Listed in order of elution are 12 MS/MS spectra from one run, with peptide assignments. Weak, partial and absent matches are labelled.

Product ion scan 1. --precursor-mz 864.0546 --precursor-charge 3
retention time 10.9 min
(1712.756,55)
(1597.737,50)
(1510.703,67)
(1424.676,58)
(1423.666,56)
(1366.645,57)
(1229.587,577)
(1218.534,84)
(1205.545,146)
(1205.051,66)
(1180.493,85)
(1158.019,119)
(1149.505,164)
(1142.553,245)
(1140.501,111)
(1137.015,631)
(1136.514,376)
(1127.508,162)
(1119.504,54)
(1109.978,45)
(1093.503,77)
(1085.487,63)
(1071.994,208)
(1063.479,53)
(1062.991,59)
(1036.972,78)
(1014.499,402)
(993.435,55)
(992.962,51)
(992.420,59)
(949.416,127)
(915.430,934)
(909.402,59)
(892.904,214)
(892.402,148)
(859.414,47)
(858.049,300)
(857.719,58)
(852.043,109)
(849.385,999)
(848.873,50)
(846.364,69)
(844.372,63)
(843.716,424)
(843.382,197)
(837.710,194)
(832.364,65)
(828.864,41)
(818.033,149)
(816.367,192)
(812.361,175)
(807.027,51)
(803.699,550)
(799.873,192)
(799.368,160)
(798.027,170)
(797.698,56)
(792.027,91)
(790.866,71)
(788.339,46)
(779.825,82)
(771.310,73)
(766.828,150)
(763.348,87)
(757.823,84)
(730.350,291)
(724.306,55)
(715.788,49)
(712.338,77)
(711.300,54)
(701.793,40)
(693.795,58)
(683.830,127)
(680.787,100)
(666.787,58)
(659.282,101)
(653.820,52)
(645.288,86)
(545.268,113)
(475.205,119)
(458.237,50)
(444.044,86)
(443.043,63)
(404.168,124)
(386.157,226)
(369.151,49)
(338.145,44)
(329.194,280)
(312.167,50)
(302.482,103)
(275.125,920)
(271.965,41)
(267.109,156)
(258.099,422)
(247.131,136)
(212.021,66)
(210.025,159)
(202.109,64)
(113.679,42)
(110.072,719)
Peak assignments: y3 329.194, y4 458.237, y5 545.268, y7 730.350, y9 915.430, y10 1014.499, y11 1142.553, y12 1229.587, y13 1366.645, y13++ 683.830, y14 1423.666, y14++ 712.338, y15 1510.703, y16 1597.737, y16++ 799.368, y17 1712.756, y18++ 892.402, b2 275.125, b3 404.168, b4 475.205, y3-NH3 312.167, b3-H2O 386.157, b7-NH3 788.339, b16-NH3++ 828.864, b19-H2O++ 949.416, a2 247.131, p-NH3+++ 857.719, internal HEA 338.145, internal SSGH 369.151, Imm-H 110.072, y16++ isotope 799.873, p-NH3+++ isotope 858.049, y18++ isotope 892.904, y14 isotope 1424.676
Likeliest peptide: HHEASSRADSSGHSQVGQGQSEGPR as its M+2 isotope
Confidence in the match: strong, 90%
Modifications: none
Order taken from the database: S5-R7, G17-Q18, G19-Q20, G23-R25

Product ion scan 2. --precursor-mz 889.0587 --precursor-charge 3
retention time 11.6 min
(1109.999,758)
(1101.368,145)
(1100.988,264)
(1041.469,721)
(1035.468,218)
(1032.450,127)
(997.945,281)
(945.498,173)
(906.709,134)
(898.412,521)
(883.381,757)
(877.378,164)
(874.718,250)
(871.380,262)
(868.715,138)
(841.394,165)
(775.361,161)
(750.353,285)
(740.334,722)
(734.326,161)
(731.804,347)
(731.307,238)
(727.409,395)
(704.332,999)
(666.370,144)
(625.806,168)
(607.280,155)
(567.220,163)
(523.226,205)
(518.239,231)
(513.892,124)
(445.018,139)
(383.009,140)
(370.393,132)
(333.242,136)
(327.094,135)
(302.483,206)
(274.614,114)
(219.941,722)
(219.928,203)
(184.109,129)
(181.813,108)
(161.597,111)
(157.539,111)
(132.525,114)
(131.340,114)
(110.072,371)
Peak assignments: y7 607.280, y8 704.332, y9 841.394, y10 898.412, y11 1035.468, y11++ 518.239, y16++ 775.361, y20++ 997.945, y21++ 1041.469, y22++ 1109.999, y21-H2O++ 1032.450, y22-H2O++ 1100.988, Imm-H 110.072
Likeliest peptide: DSSRHSTSQEGQDTIHGHPGSSSGGR as its M+1 isotope
Confidence in the match: weak, 60%
Not ruled out: DSSRHSTSQ(deam)EGQDTIHGHPGSSSGGR (very weak, 25%); something else (very weak, 15%)
A deamidated peptide is hard to tell from a heavier isotope of the unmodified one.

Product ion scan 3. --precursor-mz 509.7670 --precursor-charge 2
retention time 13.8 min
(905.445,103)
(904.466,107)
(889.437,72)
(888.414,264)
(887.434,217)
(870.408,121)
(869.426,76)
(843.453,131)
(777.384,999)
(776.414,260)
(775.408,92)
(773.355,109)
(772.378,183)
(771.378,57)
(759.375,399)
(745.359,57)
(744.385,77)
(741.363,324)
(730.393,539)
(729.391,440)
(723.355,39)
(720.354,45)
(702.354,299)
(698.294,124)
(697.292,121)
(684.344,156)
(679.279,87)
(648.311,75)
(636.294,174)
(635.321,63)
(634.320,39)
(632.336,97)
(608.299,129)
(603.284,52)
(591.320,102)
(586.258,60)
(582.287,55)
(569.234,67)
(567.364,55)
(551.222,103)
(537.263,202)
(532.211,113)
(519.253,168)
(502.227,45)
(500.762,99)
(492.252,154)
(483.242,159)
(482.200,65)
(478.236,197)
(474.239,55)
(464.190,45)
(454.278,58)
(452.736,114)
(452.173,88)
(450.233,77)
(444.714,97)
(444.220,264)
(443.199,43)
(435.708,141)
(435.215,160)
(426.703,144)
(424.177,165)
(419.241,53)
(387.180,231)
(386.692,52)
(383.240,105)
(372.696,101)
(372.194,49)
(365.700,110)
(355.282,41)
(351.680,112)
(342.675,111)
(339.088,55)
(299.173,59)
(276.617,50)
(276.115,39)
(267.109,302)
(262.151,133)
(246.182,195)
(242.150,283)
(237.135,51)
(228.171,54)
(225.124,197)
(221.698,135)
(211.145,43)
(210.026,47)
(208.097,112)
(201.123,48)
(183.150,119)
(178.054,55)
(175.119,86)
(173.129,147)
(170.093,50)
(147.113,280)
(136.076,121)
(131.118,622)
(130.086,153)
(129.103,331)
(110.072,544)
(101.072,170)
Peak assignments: y1 147.113, y2 246.182, y3 383.240, y4 454.278, y5 567.364, y7 777.384, y8 905.445, b2 242.150, b3 299.173, b4 452.173, b6 636.294, b7 773.355, b7++ 387.180, y1-H2O 129.103, y1-NH3 130.086, y2-H2O 228.171, y6-H2O 702.354, y6-H2O++ 351.680, y7-H2O 759.375, y8-H2O 887.434, y8-NH3 888.414, y8-H2O++ 444.220, y8-NH3++ 444.714, b2-NH3 225.124, a4 424.177, a6 608.299, a7 745.359, p-H2O++ 500.762, internal QGE(al) 339.088, Imm-Q 101.072, Imm-H 110.072
Likeliest peptide: LQGEIAHVK with an aluminium ion in place of three protons (+23.958 Da); the site is not settled
Confidence in the match: strong, 90%

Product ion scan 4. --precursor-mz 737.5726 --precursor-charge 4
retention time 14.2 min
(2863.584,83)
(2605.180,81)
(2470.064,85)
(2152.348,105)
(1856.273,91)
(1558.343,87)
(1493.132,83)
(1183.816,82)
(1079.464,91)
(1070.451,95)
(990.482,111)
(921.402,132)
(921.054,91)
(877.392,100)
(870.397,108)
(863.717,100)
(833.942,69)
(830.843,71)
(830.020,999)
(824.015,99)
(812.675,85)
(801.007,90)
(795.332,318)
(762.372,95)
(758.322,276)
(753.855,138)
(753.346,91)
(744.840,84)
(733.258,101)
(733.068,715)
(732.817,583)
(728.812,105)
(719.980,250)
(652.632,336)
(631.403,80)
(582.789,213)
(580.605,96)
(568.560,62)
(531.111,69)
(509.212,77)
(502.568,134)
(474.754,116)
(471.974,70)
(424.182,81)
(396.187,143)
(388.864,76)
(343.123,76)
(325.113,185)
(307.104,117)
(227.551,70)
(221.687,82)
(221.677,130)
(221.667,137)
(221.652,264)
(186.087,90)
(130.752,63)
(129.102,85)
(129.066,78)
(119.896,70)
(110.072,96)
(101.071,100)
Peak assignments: y8++ 474.754, y10++ 582.789, y10+++ 388.864, y13++ 753.346, y13+++ 502.568, y15++ 870.397, y15+++ 580.605, y17+++ 652.632, y19++ 1079.464, y19+++ 719.980, y20+++ 758.322, y21+++ 801.007, y22+++ 830.020, y25+++ 921.054, b2 186.087, y13-NH3++ 744.840, y19-H2O++ 1070.451, y22-H2O 2470.064, b4-NH3 343.123, a1 101.071, p-H2O++++ 732.817, p-NH3++++ 733.068, y13++ isotope 753.855
Likeliest peptide: QGSSVSQDSDSEAYPEDSERRSESASR as its M+1 isotope
Confidence in the match: strong, 90%
Modifications: none
Order taken from the database: Q1-G2, S3-V5, S9-D10, S11-E12, A13-Y14, P15-D17, S18-E19, R20-R27

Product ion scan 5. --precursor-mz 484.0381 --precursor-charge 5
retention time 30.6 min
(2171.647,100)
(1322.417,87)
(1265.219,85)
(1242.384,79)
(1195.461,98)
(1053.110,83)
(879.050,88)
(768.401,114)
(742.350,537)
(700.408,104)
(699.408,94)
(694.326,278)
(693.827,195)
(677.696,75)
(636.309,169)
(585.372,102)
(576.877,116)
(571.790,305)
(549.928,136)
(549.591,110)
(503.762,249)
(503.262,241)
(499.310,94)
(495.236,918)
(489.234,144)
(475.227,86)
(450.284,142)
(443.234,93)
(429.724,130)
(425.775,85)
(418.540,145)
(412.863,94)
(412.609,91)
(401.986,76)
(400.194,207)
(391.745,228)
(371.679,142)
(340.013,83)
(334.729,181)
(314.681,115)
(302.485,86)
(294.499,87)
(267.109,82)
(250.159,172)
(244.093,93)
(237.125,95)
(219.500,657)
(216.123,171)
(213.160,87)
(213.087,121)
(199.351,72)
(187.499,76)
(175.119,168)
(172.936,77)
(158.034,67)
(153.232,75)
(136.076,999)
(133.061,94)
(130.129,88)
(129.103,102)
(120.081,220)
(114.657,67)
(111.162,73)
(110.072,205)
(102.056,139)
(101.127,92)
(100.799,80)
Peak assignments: y1 175.119, y4 499.310, y4++ 250.159, y5++ 314.681, y7++ 429.724, y8++ 503.262, y9++ 571.790, y10++ 636.309, y11++ 693.827, y12++ 742.350, y12+++ 495.236, y13+++ 549.591, b2 244.093, b3 400.194, b7 768.401, internal PD 213.087, internal EH 267.109, Imm-E 102.056, Imm-H 110.072, Imm-F 120.081, Imm-Y 136.076, y8++ isotope 503.762, y13+++ isotope 549.928, y11++ isotope 694.326
Likeliest peptide: DQRPLGTYPDEHFTEEAPRR as its M+2 isotope
Confidence in the match: very strong, 99%
Modifications: none
Order taken from the database: D1-Q2, P4-T7, T14-E15, A17-R19

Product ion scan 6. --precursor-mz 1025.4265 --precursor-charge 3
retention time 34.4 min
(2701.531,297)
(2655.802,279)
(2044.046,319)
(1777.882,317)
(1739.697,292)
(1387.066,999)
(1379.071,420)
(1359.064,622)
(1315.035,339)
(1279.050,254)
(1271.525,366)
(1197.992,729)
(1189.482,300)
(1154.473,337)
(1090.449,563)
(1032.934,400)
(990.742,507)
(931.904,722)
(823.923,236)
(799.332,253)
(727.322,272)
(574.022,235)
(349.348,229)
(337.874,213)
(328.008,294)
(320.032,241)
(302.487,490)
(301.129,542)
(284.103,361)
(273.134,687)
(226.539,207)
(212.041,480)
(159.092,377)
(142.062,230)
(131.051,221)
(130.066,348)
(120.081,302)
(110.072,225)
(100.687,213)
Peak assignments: y13++ 727.322, y17++ 931.904, y19++ 1032.934, y20++ 1090.449, y21++ 1154.473, y22++ 1197.992, y23++ 1271.525, y24++ 1315.035, y26++ 1387.066, b2 301.129, y22-NH3++ 1189.482, b2-NH3 284.103, a2 273.134, Imm-H 110.072, Imm-F 120.081, Imm-W 159.092
Likeliest peptide: NWGSSFSQDSDSQGHSEDSERWSGSASR as its M+1 isotope
Confidence in the match: strong, 90%
Modifications: none
Order taken from the database: N1-W2, G3-S4, S10-D11, S12-H15, S16-R28

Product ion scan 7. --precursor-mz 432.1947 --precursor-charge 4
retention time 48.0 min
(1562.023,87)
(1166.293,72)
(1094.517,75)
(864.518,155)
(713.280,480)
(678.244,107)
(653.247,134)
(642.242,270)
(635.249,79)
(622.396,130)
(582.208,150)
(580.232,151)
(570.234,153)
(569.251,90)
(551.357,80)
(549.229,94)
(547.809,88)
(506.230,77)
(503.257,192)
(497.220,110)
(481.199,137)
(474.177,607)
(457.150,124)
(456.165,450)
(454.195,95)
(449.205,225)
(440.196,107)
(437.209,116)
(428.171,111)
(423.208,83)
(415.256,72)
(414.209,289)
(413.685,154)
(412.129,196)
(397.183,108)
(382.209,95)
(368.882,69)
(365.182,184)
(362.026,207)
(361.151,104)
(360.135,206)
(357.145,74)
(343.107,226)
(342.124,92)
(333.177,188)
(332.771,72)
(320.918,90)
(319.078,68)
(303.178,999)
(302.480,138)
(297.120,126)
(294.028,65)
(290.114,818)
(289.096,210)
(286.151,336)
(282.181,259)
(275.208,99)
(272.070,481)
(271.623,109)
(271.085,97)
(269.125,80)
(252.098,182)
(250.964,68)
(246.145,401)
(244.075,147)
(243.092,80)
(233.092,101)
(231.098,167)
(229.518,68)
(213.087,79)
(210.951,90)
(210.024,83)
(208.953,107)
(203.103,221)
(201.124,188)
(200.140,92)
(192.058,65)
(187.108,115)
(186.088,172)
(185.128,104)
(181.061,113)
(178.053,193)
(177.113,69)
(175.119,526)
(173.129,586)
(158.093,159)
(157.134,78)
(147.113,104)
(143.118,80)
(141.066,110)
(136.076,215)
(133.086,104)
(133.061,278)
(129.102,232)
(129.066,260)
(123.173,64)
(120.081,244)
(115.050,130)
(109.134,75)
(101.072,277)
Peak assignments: y1 175.119, y2 303.178, y4 503.257, y5 642.242, y6 713.280, y6++ 357.145, y7++ 413.685, y8++ 449.205, y9++ 506.230, b2 289.096, b3 360.135, b4 474.177, y1-NH3 158.093, y2-NH3 286.151, y3-H2O 414.209, y8-H2O++ 440.196, y9-H2O++ 497.220, b2-H2O 271.085, b2-NH3 272.070, b3-H2O 342.124, b3-NH3 343.107, b4-H2O 456.165, b4-NH3 457.150, b5-H2O 569.251, b5-NH3 570.234, a1 101.072
Likeliest peptide: QC(cam)ANLQNAIADAEQR plus an aluminium ion in place of three protons (+23.958 Da), site not determined
Confidence in the match: strong, 90%

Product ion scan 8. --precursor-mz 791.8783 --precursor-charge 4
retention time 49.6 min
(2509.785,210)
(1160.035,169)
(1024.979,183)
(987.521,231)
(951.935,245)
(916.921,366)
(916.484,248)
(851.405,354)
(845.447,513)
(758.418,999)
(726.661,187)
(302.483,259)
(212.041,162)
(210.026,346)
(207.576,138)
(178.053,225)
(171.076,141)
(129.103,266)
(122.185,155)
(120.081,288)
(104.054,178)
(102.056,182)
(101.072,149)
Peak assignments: y7 758.418, y8 845.447, y9 916.484, y10 987.521, b14++ 851.405, b15++ 916.921, b20++ 1160.035, b16-NH3++ 951.935, Imm-Q 101.072, Imm-E 102.056, Imm-M 104.054
Likeliest peptide: HRDLDTWYKEQSAAMSQEAASPATVQSR as its M+1 isotope
Confidence in the match: weak, 60%
Not ruled out: something else (weak, 40%)

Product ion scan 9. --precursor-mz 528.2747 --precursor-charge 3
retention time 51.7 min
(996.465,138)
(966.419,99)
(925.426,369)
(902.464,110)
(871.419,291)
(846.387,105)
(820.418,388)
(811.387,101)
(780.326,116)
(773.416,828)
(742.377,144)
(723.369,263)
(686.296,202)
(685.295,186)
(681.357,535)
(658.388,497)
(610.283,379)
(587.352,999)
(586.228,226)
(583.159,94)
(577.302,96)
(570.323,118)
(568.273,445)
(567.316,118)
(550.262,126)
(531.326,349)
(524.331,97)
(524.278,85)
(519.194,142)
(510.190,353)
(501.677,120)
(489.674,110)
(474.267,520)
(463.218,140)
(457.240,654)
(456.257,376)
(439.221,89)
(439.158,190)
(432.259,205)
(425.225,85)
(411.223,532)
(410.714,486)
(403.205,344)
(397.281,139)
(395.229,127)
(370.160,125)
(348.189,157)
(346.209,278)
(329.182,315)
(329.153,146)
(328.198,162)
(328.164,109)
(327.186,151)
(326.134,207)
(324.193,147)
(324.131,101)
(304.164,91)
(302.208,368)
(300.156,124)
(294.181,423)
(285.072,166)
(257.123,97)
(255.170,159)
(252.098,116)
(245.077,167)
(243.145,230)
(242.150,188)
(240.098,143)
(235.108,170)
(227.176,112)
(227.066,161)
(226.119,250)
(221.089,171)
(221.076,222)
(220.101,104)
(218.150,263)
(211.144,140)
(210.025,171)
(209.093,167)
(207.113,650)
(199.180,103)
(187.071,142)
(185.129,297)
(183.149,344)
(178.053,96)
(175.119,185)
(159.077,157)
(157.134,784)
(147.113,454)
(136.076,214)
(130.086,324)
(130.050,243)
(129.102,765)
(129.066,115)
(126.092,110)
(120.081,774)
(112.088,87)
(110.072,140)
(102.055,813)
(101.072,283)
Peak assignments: y1 147.113, y2 218.150, y3 346.209, y4 474.267, y5 587.352, y5++ 294.181, y6 658.388, y7 773.416, y8 902.464, b2 243.145, b5 568.273, b6 681.357, b8 925.426, b8++ 463.218, b9 996.465, y1-H2O 129.102, y1-NH3 130.086, y3-H2O 328.198, y3-NH3 329.182, y4-H2O 456.257, y4-NH3 457.240, y5-NH3 570.323, b2-NH3 226.119, b5-H2O 550.262, internal DAL 300.156, internal LN(-nh3)D 326.134, internal QQA 328.164, internal LN(-nh3)DL 439.221, Imm-Q 101.072, Imm-E 102.055
Likeliest peptide: NKLN(-nh3)DLEDALQQAK
Confidence in the match: weak, 40%
Not ruled out: N(-nh3)KLNDLEDALQQAK (very weak, 35%); something else (very weak, 25%)
The doubt is over which residue is modified.

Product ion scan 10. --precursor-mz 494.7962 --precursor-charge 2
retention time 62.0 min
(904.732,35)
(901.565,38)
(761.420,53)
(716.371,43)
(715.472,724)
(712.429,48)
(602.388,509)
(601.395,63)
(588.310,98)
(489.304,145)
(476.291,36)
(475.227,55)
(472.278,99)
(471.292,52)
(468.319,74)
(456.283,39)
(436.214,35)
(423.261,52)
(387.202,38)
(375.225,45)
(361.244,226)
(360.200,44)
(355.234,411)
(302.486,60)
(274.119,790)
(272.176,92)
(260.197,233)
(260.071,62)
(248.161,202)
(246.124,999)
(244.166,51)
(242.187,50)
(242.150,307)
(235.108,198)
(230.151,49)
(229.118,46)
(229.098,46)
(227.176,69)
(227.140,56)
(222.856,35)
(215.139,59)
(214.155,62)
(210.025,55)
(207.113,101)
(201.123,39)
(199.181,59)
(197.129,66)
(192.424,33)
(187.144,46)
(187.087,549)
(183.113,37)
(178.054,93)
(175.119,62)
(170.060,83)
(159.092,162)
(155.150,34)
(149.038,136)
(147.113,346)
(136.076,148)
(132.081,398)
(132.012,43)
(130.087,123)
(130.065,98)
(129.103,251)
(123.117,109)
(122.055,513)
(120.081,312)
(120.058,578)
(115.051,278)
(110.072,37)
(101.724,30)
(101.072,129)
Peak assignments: y1 147.113, y2 248.161, y3 361.244, y4 489.304, y5 602.388, y6 715.472, b2 274.119, b3 387.202, y1-H2O 129.103, y1-NH3 130.087, y2-H2O 230.151, y4-H2O 471.292, y4-NH3 472.278, a2 246.124, internal ILQ 355.234, internal LQIT 456.283, internal ILQI 468.319, Imm-Q 101.072, Imm-W 159.092
Likeliest peptide: SWILQITK
Confidence in the match: very strong, 99%
Modifications: none
Peptide ends: one end was not made by the enzyme
Order taken from the database: S1-W2

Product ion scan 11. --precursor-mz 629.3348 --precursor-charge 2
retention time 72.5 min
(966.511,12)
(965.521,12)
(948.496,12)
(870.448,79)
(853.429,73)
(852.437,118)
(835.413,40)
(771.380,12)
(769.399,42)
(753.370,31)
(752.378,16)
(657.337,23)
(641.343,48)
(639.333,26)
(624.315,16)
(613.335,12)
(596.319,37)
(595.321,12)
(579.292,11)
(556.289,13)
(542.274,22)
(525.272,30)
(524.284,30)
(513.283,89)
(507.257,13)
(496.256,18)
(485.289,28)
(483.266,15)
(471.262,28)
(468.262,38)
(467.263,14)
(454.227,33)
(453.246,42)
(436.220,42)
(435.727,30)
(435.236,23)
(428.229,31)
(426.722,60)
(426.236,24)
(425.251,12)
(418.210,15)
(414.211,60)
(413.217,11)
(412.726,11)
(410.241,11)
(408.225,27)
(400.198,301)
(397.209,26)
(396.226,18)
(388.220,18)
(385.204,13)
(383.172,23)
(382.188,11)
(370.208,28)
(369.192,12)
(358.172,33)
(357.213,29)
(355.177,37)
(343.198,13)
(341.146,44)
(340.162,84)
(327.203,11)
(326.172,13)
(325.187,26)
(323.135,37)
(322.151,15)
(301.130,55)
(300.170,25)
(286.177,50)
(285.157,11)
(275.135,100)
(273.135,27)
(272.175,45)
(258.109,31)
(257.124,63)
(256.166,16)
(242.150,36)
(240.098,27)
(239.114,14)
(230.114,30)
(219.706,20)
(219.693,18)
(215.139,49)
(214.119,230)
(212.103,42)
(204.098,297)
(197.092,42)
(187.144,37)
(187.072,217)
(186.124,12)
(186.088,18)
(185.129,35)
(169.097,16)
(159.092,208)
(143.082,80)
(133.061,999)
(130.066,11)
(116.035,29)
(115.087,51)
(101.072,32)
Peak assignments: y1 133.061, y2 204.098, y3 275.135, y4 388.220, b2 214.119, b3 400.198, b4 513.283, b5 641.343, b6 769.399, b7 870.448, y1-NH3 116.035, y2-H2O 186.088, y2-NH3 187.072, y3-H2O 257.124, y3-NH3 258.109, y4-H2O 370.208, y5-H2O 471.262, b2-NH3 197.092, b3-H2O 382.188, b3-NH3 383.172, b4-NH3 496.256, b5-NH3 624.315, b6-NH3 752.378, b7-H2O 852.437, b7-NH3 853.429, b8-H2O 965.521, b8-NH3 966.511, a2 186.124, a4 485.289, internal AA-CO 115.087, internal AA 143.082, internal IA 185.129, internal TI-CO 187.144, internal QT-H2O 212.103, internal TI 215.139, internal QT 230.114, internal IQ 242.150, internal IAA 256.166, internal WI-CO 272.175, internal NW-CO 273.135, internal TIA 286.177, internal WI 300.170, internal NW 301.130, internal QTI-H2O 325.187, internal QQT-H2O 340.162, internal QTI 343.198, internal TIAA 357.213, internal QQT 358.172, internal NWI 414.211, internal WIQ 428.229, internal NWIQ 542.274, internal WIQQ 556.289, Imm-Q 101.072, Imm-W 159.092
Likeliest peptide: VNWIQQTIAAN
Confidence in the match: very strong, 98%
Modifications: none
Peptide ends: one end was not made by the enzyme
Order taken from the database: V1-N2

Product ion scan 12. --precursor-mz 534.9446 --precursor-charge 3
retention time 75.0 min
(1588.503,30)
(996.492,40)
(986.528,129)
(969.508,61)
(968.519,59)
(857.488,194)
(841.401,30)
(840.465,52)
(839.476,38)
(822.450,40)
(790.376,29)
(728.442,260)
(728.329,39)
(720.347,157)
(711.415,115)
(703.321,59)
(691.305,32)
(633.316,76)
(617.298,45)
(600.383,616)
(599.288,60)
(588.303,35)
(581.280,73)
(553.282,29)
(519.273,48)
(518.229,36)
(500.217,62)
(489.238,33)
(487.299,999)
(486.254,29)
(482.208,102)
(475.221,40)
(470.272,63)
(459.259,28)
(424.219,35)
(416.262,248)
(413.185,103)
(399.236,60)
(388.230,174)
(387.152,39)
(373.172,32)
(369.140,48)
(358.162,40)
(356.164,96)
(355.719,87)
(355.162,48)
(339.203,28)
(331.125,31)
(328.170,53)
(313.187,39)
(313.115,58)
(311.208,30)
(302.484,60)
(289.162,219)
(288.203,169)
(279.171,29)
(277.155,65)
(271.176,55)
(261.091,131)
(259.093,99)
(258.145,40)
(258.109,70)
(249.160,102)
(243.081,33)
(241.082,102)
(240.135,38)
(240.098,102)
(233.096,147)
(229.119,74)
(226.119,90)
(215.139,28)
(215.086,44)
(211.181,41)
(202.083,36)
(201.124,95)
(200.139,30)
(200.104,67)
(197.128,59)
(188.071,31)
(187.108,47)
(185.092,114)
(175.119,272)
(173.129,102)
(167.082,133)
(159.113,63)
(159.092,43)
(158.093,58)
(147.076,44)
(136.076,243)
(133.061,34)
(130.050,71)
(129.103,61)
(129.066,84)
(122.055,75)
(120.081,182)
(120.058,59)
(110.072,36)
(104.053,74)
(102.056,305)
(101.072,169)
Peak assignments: y1 175.119, y2 288.203, y3 416.262, y4 487.299, y5 600.383, y6 728.442, y7 857.488, y8 986.528, b2 261.091, b5 518.229, b6 617.298, y1-NH3 158.093, y2-NH3 271.176, y3-NH3 399.236, y4-NH3 470.272, y6-NH3 711.415, y7-H2O 839.476, y7-NH3 840.465, y8-H2O 968.519, y8-NH3 969.508, b2-H2O 243.081, b3-H2O 356.164, b4-H2O 413.185, b5-H2O 500.217, b6-H2O 599.288, b7-H2O 728.329, a1 102.056, a2 233.096, internal SV-CO 159.113, internal SV 187.108, internal AQ 200.104, internal VE-CO 201.124, internal VE 229.119, internal EQ-H2O 240.098, internal IGS-H2O 240.135, internal EE-H2O 241.082, internal EQ 258.109, internal IGS 258.145, internal EE 259.093, internal QLA 313.187, internal VEE 358.162, internal EEQ-H2O 369.140, internal GSVE 373.172, internal EEQ 387.152, Imm-Q 101.072, Imm-M 104.053
Likeliest peptide: EMIGSVEEQLAQLR
Confidence in the match: very strong, 99%
Modifications: none
Peptide ends: one end was not made by the enzyme
Order taken from the database: E1-M2, I3-S5

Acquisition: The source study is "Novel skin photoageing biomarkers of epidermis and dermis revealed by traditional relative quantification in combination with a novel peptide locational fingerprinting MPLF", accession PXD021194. The origin of the sample is Homo sapiens. Epidermis and dermis were separated with EDTA and homogenised in 8 M urea, digested with trypsin SMART beads, reduced, alkylated, extracted with ethyl acetate and desalted on R3 resin; CSH C18 nanoLC, Q Exactive HF, data-dependent acquisition. Sample conditions: material: skin epidermis. Protease: trypsin. Precursors were fragmented using HCD.